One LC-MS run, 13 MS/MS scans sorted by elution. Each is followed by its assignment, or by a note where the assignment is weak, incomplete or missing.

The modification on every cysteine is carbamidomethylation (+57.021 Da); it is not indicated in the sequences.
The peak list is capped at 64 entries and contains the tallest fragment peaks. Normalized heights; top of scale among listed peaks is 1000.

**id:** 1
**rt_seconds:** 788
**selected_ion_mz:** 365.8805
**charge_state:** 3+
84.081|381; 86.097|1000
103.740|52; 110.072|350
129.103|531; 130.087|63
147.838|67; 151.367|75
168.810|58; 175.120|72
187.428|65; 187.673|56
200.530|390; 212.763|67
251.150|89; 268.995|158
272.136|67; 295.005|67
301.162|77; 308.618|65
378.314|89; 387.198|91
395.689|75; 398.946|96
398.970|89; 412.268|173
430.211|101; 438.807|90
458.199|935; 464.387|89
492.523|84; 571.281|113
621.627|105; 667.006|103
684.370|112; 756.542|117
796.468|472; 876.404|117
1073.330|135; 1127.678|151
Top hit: RDGEIIHKK (confidence 0.70); alternatively none of these (confidence 0.30)
Assigned peaks: {"Imm-K-NH3": 84.081, "Imm-L/I": 86.097, "Imm-H": 110.072, "y1-H2O": 129.103, "y1-NH3": 130.087, "int(IH)": 251.150, "b2": 272.136, "a3": 301.162, "y3": 412.268, "b4": 458.199, "b5": 571.281, "b6": 684.370}

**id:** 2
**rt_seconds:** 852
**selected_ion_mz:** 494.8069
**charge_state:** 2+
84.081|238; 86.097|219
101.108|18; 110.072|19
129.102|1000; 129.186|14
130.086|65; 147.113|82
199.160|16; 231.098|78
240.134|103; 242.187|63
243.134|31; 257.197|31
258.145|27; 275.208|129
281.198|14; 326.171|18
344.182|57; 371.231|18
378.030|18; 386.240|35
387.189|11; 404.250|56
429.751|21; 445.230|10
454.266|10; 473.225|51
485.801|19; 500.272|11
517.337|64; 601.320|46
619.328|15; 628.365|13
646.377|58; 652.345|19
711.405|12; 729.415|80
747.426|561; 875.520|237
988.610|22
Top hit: KITEKEIK (confidence 0.95)
Assigned peaks: {"Imm-K-NH3": 84.081, "Imm-L/I": 86.097, "a1": 101.108, "y1-H2O": 129.102, "y1-NH3": 130.086, "y1": 147.113, "b2": 242.187, "int(ITE-H2O)": 326.171, "int(ITE)": 344.182, "y3-H2O": 371.231, "int(EKE)": 387.189, "b4-H2O": 454.266, "precursor-H2O^2": 485.801, "int(EKEI)": 500.272, "y4": 517.337, "y5-H2O": 628.365, "y5": 646.377, "b6-H2O": 711.405, "b6": 729.415, "y6": 747.426, "precursor": 988.610}

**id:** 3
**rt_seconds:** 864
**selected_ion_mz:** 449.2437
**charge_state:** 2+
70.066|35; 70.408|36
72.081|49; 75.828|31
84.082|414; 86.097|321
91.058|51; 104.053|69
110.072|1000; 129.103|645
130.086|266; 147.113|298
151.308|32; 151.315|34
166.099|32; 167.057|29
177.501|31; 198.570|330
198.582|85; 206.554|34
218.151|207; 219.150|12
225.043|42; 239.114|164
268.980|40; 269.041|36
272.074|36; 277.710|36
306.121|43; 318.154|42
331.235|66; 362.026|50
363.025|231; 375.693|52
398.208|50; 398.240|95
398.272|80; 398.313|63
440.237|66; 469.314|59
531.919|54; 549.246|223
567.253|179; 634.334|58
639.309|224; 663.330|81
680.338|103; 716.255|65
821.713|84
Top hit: HTEGAALAK (confidence 0.60); alternatively none of these (confidence 0.40)
Assigned peaks: {"Imm-K-NH3": 84.082, "Imm-L/I": 86.097, "Imm-H": 110.072, "y1-H2O": 129.103, "y1-NH3": 130.086, "y1": 147.113, "y2": 218.151, "b2": 239.114, "y3": 331.235, "precursor-H2O^2": 440.237, "b6-H2O": 549.246, "b6": 567.253, "b7": 680.338}

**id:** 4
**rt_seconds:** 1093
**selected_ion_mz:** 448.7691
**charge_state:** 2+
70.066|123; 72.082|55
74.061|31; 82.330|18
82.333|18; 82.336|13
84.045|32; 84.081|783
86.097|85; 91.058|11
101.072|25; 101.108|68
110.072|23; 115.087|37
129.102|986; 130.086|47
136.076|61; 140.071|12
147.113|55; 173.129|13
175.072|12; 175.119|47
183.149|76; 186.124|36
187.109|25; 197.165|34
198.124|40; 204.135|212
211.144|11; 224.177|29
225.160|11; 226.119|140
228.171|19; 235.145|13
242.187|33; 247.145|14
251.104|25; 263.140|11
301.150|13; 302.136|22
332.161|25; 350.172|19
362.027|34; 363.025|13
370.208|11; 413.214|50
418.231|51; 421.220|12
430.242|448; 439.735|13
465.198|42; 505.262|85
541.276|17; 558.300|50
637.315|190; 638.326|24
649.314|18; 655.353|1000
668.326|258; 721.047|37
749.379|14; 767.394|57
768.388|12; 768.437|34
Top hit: KLPQPSAR (confidence 0.95)
Assigned peaks: {"Imm-P": 70.066, "Imm-Q-NH3": 84.045, "Imm-K-NH3": 84.081, "Imm-L/I": 86.097, "Imm-Q": 101.072, "a1": 101.108, "y1": 175.119, "b2-H2O": 224.177, "b2-NH3": 225.160, "b2": 242.187, "y4-NH3": 413.214, "y4": 430.242, "y5-NH3": 541.276, "y5": 558.300, "y6-NH3": 638.326, "y6": 655.353, "y7": 768.437}
Further peaks fit a co-eluting peptide: KVYSVDGK, charge 2, m/z 448.25; its peaks: y1 147.113, y2 204.135, b2 228.171, y4 418.231, y5 505.262, y6 668.326, b7 749.379, y7 767.394

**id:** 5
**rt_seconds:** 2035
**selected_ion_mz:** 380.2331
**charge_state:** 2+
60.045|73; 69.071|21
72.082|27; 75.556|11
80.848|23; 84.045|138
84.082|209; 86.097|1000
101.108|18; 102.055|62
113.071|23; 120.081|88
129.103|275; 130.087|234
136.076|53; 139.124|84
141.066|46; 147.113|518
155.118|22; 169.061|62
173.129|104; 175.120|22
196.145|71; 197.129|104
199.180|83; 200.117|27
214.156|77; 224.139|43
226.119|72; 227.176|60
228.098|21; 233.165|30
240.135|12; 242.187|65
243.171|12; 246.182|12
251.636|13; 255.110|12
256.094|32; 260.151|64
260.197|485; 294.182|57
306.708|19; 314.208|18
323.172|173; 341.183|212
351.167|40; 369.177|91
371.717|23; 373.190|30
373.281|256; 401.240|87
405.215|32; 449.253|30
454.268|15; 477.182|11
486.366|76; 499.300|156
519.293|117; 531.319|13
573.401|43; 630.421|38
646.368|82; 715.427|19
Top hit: EGSLILK (confidence 0.90)
Assigned peaks: {"Imm-S": 60.045, "Imm-E-H2O": 84.045, "Imm-K-NH3": 84.082, "Imm-L/I": 86.097, "Imm-K": 101.108, "a1": 102.055, "y1-H2O": 129.103, "y1-NH3": 130.087, "y1": 147.113, "b2-H2O": 169.061, "int(LI-CO)": 199.180, "int(LI)": 227.176, "y2-H2O": 242.187, "y2-NH3": 243.171, "b3-H2O": 256.094, "y2": 260.197, "y6-H2O^2": 306.708, "int(SLI)": 314.208, "b4-H2O": 369.177, "y3": 373.281, "y4": 486.366, "y5": 573.401, "y6": 630.421}

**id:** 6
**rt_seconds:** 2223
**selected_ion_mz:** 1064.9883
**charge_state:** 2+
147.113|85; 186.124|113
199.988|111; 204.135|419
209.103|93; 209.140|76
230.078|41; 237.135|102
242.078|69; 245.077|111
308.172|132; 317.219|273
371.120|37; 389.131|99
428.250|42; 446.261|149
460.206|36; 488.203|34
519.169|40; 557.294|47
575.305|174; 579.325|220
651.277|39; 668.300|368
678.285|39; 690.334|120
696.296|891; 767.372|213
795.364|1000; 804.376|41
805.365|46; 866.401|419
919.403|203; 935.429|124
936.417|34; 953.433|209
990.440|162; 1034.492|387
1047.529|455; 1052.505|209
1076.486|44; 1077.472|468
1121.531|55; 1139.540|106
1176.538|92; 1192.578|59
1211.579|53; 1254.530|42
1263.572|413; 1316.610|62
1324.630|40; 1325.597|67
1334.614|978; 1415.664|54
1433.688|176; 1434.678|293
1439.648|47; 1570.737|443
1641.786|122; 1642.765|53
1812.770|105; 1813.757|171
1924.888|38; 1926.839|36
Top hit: unknown

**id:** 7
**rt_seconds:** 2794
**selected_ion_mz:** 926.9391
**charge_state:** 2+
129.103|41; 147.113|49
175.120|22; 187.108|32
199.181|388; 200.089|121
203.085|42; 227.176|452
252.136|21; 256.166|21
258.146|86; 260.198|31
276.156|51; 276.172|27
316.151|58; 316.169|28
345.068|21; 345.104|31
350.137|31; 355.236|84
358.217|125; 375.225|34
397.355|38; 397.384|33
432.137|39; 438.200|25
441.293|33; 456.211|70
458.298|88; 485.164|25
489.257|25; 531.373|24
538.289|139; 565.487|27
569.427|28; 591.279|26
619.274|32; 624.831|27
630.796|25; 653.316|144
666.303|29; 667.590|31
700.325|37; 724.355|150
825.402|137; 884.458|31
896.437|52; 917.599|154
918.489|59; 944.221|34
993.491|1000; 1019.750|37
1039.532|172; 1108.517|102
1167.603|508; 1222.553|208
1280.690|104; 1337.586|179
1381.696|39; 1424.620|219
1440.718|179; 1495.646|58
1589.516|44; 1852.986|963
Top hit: not identified

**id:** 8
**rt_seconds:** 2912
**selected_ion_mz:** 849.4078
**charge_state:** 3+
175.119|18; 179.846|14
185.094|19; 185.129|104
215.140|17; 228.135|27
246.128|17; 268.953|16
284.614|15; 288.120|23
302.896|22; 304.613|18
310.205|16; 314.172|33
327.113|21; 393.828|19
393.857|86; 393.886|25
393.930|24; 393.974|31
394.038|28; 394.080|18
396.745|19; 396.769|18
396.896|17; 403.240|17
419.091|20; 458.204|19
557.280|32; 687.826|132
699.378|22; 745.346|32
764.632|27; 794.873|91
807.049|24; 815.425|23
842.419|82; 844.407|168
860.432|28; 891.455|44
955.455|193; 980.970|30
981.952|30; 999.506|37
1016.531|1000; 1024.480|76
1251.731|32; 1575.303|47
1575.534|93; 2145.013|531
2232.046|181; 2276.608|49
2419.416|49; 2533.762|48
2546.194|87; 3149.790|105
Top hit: unidentified

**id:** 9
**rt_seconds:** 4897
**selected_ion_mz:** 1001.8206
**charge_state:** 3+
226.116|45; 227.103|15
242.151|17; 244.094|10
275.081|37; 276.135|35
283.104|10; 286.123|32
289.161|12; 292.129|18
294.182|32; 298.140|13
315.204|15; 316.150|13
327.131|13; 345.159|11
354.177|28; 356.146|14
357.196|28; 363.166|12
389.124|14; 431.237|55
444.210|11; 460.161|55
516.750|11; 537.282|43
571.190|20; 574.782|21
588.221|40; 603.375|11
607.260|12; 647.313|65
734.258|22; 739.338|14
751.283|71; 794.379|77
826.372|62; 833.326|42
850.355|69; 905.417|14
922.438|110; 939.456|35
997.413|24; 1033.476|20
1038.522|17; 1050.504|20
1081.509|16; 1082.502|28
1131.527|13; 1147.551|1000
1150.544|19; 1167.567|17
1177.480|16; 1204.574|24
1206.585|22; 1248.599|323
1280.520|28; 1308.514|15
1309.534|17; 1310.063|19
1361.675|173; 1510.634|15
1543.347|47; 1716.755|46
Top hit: unknown
Part of the spectrum fits: NCNAQYVFQSLDSLLTPQQFSEAANR, charge 3, m/z 1001.14; its peaks: b2 275.081, y2 289.161, b3 389.124, y4 431.237, b4 460.161, b5 588.221, y6 647.313, b6 751.283, y7 794.379, b7 850.355, y8 922.438, b8 997.413, y10 1147.551, y11 1248.599, y12 1361.675

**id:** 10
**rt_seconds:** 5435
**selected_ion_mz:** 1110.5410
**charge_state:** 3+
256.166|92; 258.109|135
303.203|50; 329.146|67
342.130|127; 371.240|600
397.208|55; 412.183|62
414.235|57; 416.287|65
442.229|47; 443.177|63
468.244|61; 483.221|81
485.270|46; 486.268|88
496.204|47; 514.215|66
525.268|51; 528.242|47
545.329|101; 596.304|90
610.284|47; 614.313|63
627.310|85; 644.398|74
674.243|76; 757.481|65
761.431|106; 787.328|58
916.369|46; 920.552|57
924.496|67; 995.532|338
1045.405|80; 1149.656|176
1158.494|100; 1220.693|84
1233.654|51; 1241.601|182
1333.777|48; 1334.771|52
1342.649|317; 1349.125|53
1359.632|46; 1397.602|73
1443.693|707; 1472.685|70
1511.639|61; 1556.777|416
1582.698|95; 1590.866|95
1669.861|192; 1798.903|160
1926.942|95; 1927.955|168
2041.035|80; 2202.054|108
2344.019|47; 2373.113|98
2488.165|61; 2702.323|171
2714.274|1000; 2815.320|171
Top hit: no peptide assigned

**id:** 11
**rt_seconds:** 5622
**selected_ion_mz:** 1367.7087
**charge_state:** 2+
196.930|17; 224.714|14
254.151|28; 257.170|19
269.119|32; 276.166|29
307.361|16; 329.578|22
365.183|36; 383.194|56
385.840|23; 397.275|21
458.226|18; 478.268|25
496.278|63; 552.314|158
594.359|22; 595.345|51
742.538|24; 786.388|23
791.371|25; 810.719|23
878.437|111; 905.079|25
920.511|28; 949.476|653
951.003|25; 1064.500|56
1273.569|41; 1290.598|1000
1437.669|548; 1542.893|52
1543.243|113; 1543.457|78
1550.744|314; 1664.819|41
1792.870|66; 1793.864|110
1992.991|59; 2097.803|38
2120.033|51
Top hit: unassigned
Part of the spectrum fits: ELGTLVQSIELLFPEDAPNDLYTR, charge 2, m/z 1367.20; its peaks: y2 276.166, y4 552.314, y7 878.437, y8 949.476, y9 1064.500, y11 1290.598, y12 1437.669, y13 1550.744, y15 1792.870, y17 1992.991

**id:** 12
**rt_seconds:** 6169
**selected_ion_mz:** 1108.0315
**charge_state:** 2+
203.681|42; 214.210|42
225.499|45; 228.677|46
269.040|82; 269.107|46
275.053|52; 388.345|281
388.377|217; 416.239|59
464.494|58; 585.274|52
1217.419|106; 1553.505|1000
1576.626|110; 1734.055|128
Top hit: none found

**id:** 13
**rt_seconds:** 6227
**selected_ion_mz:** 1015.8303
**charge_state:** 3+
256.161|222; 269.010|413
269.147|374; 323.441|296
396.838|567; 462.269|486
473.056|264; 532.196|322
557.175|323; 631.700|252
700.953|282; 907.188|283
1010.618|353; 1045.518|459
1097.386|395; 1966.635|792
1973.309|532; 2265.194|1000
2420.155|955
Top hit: none found

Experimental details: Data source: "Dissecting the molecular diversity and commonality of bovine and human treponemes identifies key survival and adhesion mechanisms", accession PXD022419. The sample: organism: Treponema phagedenis; material: cell pellet. Proteins were digested with trypsin. Data acquired on Q Exactive.